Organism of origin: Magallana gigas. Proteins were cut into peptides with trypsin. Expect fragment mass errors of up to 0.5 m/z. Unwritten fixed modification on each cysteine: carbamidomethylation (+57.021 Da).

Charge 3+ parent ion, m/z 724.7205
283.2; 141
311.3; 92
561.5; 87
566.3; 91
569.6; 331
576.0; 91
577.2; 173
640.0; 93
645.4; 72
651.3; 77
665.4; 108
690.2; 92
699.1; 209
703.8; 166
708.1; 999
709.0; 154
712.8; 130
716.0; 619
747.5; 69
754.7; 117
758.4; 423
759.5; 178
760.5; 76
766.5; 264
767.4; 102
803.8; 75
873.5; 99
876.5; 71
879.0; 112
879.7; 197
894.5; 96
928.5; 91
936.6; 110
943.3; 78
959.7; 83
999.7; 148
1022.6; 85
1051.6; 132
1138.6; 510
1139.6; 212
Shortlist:
1) SHYGTVIPPVVQQTVDYLR, probability 0.99
PTMs: none; Monoisotopic mass: 2171.1375 Da; Mass error: +1.0 ppm; Order not shown by the fragments: S1-V6, P8-V10, D16-Y17
Annotated peaks: y4 (566.3) | y5 +V (665.4) | y6 +T (766.5) | y7 +Q (894.5) | y8 +Q (1022.6) | y9++ +V (561.5) | y12++ +PPV (708.1) | b6 (645.4) | b7 +I (758.4) | b10 +PPV (1051.6) | b11++ +V (576.0) | b12++ +Q (640.0) | b13++ +Q (703.8) | b14++ +T (754.7) | b15++ +V (803.8) | b17++ +DY (943.3) | b18++ +L (999.7) | y7-H2O (876.5) | y12-H2O++ (699.1) | b7 isotope (759.5) | y6 isotope (767.4)